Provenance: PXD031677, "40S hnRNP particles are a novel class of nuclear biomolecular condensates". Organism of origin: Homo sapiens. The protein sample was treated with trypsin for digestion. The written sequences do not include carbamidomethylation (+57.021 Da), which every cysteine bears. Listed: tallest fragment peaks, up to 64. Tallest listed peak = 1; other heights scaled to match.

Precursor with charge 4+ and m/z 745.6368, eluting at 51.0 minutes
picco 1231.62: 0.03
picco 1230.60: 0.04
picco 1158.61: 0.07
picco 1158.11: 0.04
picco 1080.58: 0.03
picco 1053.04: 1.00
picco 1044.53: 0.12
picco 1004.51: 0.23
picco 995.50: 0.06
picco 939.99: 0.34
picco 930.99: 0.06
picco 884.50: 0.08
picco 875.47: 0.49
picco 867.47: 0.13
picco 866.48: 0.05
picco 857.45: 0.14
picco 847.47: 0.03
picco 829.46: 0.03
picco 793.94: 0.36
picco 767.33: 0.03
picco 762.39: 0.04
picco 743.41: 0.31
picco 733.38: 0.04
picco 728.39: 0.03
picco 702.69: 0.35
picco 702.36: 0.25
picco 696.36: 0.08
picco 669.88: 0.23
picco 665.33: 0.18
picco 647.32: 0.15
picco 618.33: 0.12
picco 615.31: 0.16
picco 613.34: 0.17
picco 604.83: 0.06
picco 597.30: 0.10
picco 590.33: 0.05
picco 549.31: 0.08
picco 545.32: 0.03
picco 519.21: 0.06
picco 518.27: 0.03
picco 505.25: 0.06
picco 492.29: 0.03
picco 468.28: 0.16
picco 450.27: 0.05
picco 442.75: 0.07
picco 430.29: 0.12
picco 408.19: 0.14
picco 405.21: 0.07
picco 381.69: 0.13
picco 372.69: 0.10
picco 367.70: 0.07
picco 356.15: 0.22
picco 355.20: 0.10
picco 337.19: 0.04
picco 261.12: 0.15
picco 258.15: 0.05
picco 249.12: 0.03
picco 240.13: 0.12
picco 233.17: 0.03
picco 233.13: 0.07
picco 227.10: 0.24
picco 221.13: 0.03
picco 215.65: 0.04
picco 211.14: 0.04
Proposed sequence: EKPYFPIPEEYTFIQNVPLEDRVR
Chance of being right: 99%
PTMs: none | Elemental formula: C139H207N33O40 | Calculated monoisotopic mass: 2978.5178 Da | Intensity explained: 89% | Cleavages seen: 18 of 23 | From protein: Heterogeneous nuclear ribonucleoprotein U (HNRNPU, Q00839) | Residues: 463-486 | Observed mass: 2978.518 Da | Order taken from the database: E1-K2, P18-E20, R22-R24
Marked peaks:
| m/z | ion |
|---|---|
| 430.29 | y3+ |
| 215.65 | y3++ |
| 545.32 | y4+ |
| 884.50 | y7+ |
| 442.75 | y7++ |
| 492.29 | y8++ |
| 549.31 | y9++ |
| 613.34 | y10++ |
| 669.88 | y11++ |
| 743.41 | y12++ |
| 793.94 | y13++ |
| 939.99 | y15++ |
| 1004.51 | y16++ |
| 1053.04 | y17++ |
| 702.36 | y17+++ |
| 1158.11 | y19++ |
| 258.15 | b2+ |
| 355.20 | b3+ |
| 518.27 | b4+ |
| 665.33 | b5+ |
| 762.39 | b6+ |
| 381.69 | b6++ |
| 875.47 | b7+ |
| 1230.60 | b10+ |
| 866.48 | y7-H2O+ |
| 867.47 | y7-NH3+ |
| 1080.58 | y9-NH3+ |
| 604.83 | y10-NH3++ |
| 930.99 | y15-H2O++ |
| 995.50 | y16-H2O++ |
| 1044.53 | y17-NH3++ |
| 240.13 | b2-H2O+ |
| 337.19 | b3-H2O+ |
| 647.32 | b5-H2O+ |
| 372.69 | b6-H2O++ |
| 857.45 | b7-H2O+ |
| 847.47 | a7+ |
| 211.14 | internal PI |
| 221.13 | internal TF-CO |
| 227.10 | internal PE |
| 233.13 | internal PY-CO |
| 249.12 | internal TF |
| 261.12 | internal PY |
| 356.15 | internal PEE |
| 408.19 | internal PYF |
| 505.25 | internal PYFP |
| 519.21 | internal PEEY |
| 618.33 | internal PYFPI |
| 767.33 | internal PEEYTF |
| 702.69 | y17+++ isotope |
| 1158.61 | y19++ isotope |